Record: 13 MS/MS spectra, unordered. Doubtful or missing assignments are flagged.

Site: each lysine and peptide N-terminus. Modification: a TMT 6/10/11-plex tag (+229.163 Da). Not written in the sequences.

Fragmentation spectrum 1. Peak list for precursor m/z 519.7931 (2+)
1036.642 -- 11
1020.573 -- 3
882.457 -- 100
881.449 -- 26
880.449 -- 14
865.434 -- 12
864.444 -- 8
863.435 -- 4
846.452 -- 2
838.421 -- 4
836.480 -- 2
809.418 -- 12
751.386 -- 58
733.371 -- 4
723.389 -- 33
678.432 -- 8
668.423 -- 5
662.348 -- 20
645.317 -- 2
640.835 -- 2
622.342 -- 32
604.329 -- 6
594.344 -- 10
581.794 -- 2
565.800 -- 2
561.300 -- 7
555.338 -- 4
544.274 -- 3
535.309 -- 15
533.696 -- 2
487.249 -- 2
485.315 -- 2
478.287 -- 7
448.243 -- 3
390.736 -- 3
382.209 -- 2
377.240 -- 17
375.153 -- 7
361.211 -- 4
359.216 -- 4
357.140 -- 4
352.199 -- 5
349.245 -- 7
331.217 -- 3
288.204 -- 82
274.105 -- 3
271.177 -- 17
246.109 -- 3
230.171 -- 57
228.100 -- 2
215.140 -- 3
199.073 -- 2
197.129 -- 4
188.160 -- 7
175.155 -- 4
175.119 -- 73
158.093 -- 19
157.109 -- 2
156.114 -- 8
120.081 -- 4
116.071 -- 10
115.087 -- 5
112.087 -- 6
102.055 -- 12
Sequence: FTGSEIR
P(correct): 0.80
Could also be: none of these, 0.20
Marked peaks: 175.119 is y1 | 288.204 is y2 | 561.300 is y5 | 662.348 is y6 | 377.240 is b1 | 478.287 is b2 | 535.309 is b3 | 622.342 is b4 | 751.386 is b5 | 157.109 is y1-H2O | 158.093 is y1-NH3 | 271.177 is y2-NH3 | 487.249 is y4-NH3 | 544.274 is y5-NH3 | 645.317 is y6-NH3 | 604.329 is b4-H2O | 733.371 is b5-H2O | 846.452 is b6-H2O | 349.245 is a1 | 594.344 is a4 | 723.389 is a5 | 228.100 is internal TGS-H2O | 246.109 is internal TGS | 274.105 is internal GSE | 375.153 is internal TGSE | 102.055 is Imm-E | 112.087 is Imm-R-NH3 | 120.081 is Imm-F | 230.171 is intact tag

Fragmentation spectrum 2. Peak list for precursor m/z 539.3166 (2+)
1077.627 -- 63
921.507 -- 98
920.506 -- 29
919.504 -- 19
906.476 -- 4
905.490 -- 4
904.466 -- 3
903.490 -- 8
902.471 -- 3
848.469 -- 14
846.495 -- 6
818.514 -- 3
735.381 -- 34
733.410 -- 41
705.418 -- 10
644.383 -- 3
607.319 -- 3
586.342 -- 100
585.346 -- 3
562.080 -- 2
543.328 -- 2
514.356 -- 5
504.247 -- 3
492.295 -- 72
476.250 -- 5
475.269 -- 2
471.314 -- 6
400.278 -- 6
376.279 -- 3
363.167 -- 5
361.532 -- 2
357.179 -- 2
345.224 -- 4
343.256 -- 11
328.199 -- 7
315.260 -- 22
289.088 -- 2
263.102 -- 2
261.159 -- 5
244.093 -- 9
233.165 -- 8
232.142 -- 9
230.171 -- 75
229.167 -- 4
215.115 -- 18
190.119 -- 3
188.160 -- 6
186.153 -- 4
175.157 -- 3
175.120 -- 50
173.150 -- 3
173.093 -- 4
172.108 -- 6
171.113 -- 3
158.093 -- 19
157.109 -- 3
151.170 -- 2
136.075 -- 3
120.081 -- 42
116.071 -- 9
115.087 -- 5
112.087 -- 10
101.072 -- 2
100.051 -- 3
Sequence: IGADFLGR
P(correct): 0.95
Marked peaks: 175.120 is y1 | 232.142 is y2 | 345.224 is y3 | 492.295 is y4 | 607.319 is y5 | 735.381 is y7 | 343.256 is b1 | 400.278 is b2 | 471.314 is b3 | 586.342 is b4 | 733.410 is b5 | 846.495 is b6 | 157.109 is y1-H2O | 158.093 is y1-NH3 | 215.115 is y2-NH3 | 328.199 is y3-NH3 | 475.269 is y4-NH3 | 315.260 is a1 | 705.418 is a5 | 1077.627 is precursor | 171.113 is internal LG | 233.165 is internal FL-CO | 244.093 is internal GAD | 261.159 is internal FL | 263.102 is internal DF | 112.087 is Imm-R-NH3 | 120.081 is Imm-F | 230.171 is intact tag

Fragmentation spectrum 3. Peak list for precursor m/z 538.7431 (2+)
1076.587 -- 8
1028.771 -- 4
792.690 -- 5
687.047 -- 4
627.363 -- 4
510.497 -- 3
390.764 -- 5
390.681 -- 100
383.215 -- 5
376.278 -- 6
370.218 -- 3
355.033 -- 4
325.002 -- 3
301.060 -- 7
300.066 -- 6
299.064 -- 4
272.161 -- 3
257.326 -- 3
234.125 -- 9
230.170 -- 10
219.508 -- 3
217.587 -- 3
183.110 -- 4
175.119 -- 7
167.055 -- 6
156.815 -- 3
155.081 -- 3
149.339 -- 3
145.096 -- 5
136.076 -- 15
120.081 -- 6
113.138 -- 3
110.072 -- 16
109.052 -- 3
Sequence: unidentified

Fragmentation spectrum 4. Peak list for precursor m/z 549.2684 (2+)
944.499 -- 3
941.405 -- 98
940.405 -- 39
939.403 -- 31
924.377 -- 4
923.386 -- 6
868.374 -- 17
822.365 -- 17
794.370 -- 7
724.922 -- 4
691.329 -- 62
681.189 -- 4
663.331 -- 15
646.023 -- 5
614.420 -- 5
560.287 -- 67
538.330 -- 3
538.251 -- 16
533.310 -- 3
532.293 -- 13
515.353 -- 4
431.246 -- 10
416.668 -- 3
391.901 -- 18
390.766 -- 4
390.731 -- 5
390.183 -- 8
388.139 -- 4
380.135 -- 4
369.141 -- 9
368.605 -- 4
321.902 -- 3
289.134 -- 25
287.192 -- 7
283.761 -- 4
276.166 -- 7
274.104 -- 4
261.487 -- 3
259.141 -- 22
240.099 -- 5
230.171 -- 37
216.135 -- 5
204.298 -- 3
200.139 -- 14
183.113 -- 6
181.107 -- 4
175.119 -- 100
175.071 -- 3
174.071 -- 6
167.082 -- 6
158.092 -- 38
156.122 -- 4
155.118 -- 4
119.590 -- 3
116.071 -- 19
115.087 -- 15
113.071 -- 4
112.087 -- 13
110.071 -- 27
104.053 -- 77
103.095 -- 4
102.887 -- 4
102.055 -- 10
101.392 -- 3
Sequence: GSGEMMTR
P(correct): 0.75
Could also be: none of these, 0.25
Marked peaks: 175.119 is y1 | 276.166 is y2 | 538.251 is y4 | 287.192 is b1 | 431.246 is b3 | 560.287 is b4 | 691.329 is b5 | 822.365 is b6 | 158.092 is y1-NH3 | 259.141 is y2-NH3 | 390.183 is y3-NH3 | 532.293 is a4 | 663.331 is a5 | 794.370 is a6 | 274.104 is internal SGE | 102.055 is Imm-E | 104.053 is Imm-M | 112.087 is Imm-R-NH3 | 230.171 is intact tag

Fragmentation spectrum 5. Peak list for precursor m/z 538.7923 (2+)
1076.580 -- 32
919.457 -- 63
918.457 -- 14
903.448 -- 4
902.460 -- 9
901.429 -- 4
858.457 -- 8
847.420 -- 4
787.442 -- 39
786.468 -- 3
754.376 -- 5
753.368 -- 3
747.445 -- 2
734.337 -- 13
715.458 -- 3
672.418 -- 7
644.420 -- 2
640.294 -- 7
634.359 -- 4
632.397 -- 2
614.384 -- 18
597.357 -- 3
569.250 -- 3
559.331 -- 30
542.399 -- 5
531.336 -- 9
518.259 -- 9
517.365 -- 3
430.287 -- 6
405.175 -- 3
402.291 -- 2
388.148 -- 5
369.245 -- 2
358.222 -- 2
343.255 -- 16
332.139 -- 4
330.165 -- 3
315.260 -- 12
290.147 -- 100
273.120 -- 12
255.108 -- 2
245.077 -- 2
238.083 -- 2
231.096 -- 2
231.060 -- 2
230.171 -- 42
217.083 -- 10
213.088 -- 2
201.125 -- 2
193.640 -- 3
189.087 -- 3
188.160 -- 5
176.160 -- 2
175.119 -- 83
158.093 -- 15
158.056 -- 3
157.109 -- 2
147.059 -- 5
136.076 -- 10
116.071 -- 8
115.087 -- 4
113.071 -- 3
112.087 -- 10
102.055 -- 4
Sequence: LSELDDR
P(correct): 0.80
Could also be: none of these, 0.20
Marked peaks: 175.119 is y1 | 290.147 is y2 | 405.175 is y3 | 518.259 is y4 | 734.337 is y6 | 343.255 is b1 | 430.287 is b2 | 559.331 is b3 | 672.418 is b4 | 787.442 is b5 | 157.109 is y1-H2O | 158.093 is y1-NH3 | 273.120 is y2-NH3 | 388.148 is y3-NH3 | 315.260 is a1 | 402.291 is a2 | 531.336 is a3 | 644.420 is a4 | 1076.580 is precursor | 189.087 is internal SE-CO | 217.083 is internal SE | 231.060 is internal DD | 330.165 is internal SEL | 102.055 is Imm-E | 112.087 is Imm-R-NH3 | 230.171 is intact tag

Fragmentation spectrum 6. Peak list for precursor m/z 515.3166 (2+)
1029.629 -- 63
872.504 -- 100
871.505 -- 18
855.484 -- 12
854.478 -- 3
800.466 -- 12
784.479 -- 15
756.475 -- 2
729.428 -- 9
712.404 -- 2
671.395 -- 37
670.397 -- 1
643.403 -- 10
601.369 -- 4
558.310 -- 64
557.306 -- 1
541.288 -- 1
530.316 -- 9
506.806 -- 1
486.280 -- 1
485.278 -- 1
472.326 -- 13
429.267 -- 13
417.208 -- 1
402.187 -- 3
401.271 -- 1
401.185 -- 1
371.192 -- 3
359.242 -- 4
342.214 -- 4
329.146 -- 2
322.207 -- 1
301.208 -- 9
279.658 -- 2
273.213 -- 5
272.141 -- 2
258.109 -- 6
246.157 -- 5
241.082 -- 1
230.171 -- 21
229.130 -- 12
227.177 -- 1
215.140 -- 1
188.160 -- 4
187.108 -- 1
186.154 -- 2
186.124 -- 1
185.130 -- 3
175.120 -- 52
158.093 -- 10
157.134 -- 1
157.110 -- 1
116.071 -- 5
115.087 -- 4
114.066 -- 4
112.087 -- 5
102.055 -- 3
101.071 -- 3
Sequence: AQEILAR
P(correct): 0.90
Marked peaks: 175.120 is y1 | 246.157 is y2 | 359.242 is y3 | 472.326 is y4 | 601.369 is y5 | 729.428 is y6 | 301.208 is b1 | 429.267 is b2 | 558.310 is b3 | 671.395 is b4 | 784.479 is b5 | 157.110 is y1-H2O | 158.093 is y1-NH3 | 229.130 is y2-NH3 | 342.214 is y3-NH3 | 712.404 is y6-NH3 | 541.288 is b3-NH3 | 273.213 is a1 | 401.271 is a2 | 530.316 is a3 | 643.403 is a4 | 506.806 is precursor-NH3++ | 1029.629 is precursor | 157.134 is internal LA-CO | 185.130 is internal LA | 227.177 is internal IL | 258.109 is internal QE | 371.192 is internal QEI | 101.071 is Imm-Q | 102.055 is Imm-E | 112.087 is Imm-R-NH3 | 230.171 is intact tag

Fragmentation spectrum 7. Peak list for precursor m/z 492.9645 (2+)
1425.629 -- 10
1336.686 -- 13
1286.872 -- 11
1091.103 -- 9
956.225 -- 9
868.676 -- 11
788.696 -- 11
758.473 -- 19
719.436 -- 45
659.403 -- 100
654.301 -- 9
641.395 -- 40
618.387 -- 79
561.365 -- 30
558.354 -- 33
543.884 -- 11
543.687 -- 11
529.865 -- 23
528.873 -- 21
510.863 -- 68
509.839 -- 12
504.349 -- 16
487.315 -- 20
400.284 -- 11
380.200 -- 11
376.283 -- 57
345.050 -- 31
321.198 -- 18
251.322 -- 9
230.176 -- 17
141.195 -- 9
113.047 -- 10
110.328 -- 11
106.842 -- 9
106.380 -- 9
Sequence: unidentified

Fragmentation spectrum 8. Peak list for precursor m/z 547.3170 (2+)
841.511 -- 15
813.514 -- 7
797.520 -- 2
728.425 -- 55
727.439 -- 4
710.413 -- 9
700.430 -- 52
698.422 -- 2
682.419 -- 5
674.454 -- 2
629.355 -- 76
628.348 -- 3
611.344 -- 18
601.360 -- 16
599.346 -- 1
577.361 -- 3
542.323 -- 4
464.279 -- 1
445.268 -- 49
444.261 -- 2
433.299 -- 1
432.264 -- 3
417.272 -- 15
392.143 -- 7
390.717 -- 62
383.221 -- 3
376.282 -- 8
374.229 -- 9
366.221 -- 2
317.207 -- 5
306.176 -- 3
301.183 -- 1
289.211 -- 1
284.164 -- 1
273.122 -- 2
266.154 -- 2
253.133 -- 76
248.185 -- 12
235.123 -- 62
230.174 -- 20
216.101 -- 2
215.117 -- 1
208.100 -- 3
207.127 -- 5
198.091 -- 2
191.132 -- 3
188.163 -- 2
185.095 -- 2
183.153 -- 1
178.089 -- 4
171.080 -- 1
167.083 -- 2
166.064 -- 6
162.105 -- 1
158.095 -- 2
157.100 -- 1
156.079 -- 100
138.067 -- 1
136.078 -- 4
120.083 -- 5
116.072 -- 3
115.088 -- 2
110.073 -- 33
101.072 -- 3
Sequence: SGAPSVLPH
P(correct): 0.95
Marked peaks: 156.079 is y1 | 253.133 is y2 | 366.221 is y3 | 317.207 is b1 | 374.229 is b2 | 445.268 is b3 | 542.323 is b4 | 629.355 is b5 | 728.425 is b6 | 841.511 is b7 | 138.067 is y1-H2O | 235.123 is y2-H2O | 611.344 is b5-H2O | 710.413 is b6-H2O | 289.211 is a1 | 417.272 is a3 | 601.360 is a5 | 700.430 is a6 | 813.514 is a7 | 157.100 is internal PS-CO | 167.083 is internal PS-H2O | 185.095 is internal PS | 266.154 is internal PSV-H2O | 284.164 is internal PSV | 110.073 is Imm-H | 230.174 is intact tag

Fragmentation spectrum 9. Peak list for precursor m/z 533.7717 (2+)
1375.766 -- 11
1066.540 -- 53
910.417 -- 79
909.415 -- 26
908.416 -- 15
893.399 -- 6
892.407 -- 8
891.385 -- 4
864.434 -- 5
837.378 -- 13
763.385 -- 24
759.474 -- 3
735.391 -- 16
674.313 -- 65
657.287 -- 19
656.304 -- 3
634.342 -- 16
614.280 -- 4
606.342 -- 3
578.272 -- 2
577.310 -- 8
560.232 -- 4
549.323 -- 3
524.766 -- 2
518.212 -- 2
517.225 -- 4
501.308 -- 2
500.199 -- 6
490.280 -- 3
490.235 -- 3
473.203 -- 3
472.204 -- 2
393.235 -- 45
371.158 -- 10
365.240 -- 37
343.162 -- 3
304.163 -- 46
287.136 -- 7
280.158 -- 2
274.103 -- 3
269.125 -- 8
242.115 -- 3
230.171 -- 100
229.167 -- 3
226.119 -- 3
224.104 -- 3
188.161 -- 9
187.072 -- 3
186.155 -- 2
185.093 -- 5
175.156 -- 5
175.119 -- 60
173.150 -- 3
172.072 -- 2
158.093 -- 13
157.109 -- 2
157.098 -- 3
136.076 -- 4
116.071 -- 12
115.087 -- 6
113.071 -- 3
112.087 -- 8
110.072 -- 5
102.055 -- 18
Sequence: YPSGEER
P(correct): 0.95
Marked peaks: 175.119 is y1 | 304.163 is y2 | 674.313 is y6 | 393.235 is b1 | 634.342 is b4 | 763.385 is b5 | 157.109 is y1-H2O | 158.093 is y1-NH3 | 287.136 is y2-NH3 | 473.203 is y4-NH3 | 560.232 is y5-NH3 | 656.304 is y6-H2O | 657.287 is y6-NH3 | 365.240 is a1 | 549.323 is a3 | 606.342 is a4 | 735.391 is a5 | 524.766 is precursor-H2O++ | 1066.540 is precursor | 157.098 is internal PS-CO | 185.093 is internal PS | 187.072 is internal GE | 224.104 is internal PSG-H2O | 242.115 is internal PSG | 274.103 is internal SGE | 371.158 is internal PSGE | 500.199 is internal PSGEE | 102.055 is Imm-E | 112.087 is Imm-R-NH3 | 136.076 is Imm-Y | 230.171 is intact tag

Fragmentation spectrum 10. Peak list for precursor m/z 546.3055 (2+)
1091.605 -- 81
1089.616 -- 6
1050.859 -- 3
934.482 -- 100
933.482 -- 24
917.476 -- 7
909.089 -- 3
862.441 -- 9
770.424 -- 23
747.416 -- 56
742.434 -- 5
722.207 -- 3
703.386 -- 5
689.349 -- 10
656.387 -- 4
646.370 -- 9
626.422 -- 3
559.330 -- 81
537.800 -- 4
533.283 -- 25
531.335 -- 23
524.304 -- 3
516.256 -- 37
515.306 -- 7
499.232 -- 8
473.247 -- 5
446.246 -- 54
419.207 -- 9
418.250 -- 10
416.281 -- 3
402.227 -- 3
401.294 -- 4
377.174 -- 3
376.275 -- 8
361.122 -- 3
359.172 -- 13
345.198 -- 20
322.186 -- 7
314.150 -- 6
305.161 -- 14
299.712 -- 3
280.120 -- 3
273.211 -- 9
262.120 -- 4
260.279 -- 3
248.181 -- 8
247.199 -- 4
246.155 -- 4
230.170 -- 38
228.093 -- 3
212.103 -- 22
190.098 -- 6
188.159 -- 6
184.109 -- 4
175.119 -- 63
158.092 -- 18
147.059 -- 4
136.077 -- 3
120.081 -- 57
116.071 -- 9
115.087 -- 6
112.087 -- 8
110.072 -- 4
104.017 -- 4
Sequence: DTLPNFR
P(correct): 0.80
Could also be: none of these, 0.20
Marked peaks: 175.119 is y1 | 322.186 is y2 | 533.283 is y4 | 646.370 is y5 | 747.416 is y6 | 345.198 is b1 | 446.246 is b2 | 559.330 is b3 | 656.387 is b4 | 770.424 is b5 | 158.092 is y1-NH3 | 305.161 is y2-NH3 | 419.207 is y3-NH3 | 516.256 is y4-NH3 | 418.250 is a2 | 531.335 is a3 | 742.434 is a5 | 537.800 is precursor-NH3++ | 1091.605 is precursor | 184.109 is internal PN-CO | 212.103 is internal PN | 262.120 is internal NF | 359.172 is internal PNF | 112.087 is Imm-R-NH3 | 120.081 is Imm-F | 230.170 is intact tag

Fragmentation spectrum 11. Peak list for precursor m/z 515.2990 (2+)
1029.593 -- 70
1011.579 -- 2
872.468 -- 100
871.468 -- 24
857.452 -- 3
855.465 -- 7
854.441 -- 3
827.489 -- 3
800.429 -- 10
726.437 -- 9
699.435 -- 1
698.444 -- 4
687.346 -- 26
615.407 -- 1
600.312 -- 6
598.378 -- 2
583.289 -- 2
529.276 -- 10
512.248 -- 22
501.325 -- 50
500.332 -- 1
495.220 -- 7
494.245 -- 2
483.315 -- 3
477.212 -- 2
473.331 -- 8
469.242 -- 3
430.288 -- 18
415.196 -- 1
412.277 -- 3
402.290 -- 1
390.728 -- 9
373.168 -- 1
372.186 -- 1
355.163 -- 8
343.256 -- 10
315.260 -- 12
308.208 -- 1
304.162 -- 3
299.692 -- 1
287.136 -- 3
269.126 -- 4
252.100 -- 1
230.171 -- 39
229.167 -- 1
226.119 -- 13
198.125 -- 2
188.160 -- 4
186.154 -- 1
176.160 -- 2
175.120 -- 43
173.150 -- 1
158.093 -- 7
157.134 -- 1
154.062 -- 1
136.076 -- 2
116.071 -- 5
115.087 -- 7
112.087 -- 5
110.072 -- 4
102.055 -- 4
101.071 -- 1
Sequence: ISAPQER
P(correct): 0.85
Could also be: none of these, 0.15
Marked peaks: 175.120 is y1 | 304.162 is y2 | 529.276 is y4 | 600.312 is y5 | 687.346 is y6 | 343.256 is b1 | 430.288 is b2 | 501.325 is b3 | 598.378 is b4 | 726.437 is b5 | 158.093 is y1-NH3 | 287.136 is y2-NH3 | 415.196 is y3-NH3 | 512.248 is y4-NH3 | 583.289 is y5-NH3 | 412.277 is b2-H2O | 483.315 is b3-H2O | 315.260 is a1 | 402.290 is a2 | 473.331 is a3 | 698.444 is a5 | 1029.593 is precursor | 198.125 is internal PQ-CO | 226.119 is internal PQ | 355.163 is internal PQE | 101.071 is Imm-Q | 102.055 is Imm-E | 112.087 is Imm-R-NH3 | 230.171 is intact tag

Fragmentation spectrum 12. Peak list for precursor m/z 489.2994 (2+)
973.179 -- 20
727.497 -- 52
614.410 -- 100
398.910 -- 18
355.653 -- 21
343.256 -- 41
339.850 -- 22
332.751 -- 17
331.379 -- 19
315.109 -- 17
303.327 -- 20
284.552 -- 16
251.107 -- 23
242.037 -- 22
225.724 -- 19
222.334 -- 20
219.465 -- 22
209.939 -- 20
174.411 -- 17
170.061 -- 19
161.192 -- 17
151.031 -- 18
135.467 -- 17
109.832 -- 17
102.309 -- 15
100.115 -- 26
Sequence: unknown

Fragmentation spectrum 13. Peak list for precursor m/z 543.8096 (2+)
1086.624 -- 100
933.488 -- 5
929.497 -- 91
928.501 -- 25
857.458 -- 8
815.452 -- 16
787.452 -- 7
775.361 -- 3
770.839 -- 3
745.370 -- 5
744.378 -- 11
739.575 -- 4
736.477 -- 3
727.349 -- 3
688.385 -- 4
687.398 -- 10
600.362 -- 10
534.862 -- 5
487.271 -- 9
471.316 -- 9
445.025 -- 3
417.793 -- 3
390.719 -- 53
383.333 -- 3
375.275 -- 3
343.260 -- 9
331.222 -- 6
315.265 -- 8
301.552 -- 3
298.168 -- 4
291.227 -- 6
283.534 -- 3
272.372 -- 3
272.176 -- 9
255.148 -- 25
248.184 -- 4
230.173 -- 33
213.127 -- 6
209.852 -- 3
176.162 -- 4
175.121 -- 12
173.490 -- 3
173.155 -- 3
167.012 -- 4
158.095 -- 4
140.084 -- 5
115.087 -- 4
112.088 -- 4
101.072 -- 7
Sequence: IQESQPR
P(correct): 0.80
Could also be: none of these, 0.20
Marked peaks: 175.121 is y1 | 272.176 is y2 | 487.271 is y4 | 744.378 is y6 | 343.260 is b1 | 471.316 is b2 | 600.362 is b3 | 687.398 is b4 | 815.452 is b5 | 158.095 is y1-NH3 | 255.148 is y2-NH3 | 727.349 is y6-NH3 | 315.265 is a1 | 1086.624 is precursor | 101.072 is Imm-Q | 112.088 is Imm-R-NH3 | 230.173 is intact tag

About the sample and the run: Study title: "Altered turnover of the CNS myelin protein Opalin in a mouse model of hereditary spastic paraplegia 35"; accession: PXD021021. Taxon: Mus musculus. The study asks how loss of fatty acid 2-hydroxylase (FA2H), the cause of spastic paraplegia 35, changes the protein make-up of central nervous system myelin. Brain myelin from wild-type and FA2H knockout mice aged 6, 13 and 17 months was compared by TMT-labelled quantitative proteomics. Sample details: material: brain myelin; mixed conditions: wild type and FA2H knockout at 6, 13 and 17 months. Digestion: trypsin. Instrument | LTQ Orbitrap Velos. Charge deconvolution was applied to those fragments whose charge was readable.